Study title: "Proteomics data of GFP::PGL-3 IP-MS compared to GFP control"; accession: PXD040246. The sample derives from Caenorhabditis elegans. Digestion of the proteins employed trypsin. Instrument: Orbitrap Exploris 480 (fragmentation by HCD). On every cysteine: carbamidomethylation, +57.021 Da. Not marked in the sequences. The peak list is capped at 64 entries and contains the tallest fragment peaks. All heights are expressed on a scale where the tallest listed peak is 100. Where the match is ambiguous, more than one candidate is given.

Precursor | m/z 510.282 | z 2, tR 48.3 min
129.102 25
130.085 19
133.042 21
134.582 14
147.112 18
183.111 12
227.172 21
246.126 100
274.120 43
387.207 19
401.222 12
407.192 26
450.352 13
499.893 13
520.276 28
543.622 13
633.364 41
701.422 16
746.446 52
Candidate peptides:
* CLILLMEK: 0.90
PTMs: only the fixed ones
Share of listed intensity explained: 82%
Residues the ladder does not order: C1-L2, M6-E7
Annotated peaks: 129.102 is y1-H2O, 130.085 is y1-NH3, 133.042 is a1, 147.112 is y1, 227.172 is int(LI), 246.126 is a2, 274.120 is b2, 387.207 is b3, 407.192 is y3, 520.276 is y4, 633.364 is y5, 746.446 is y6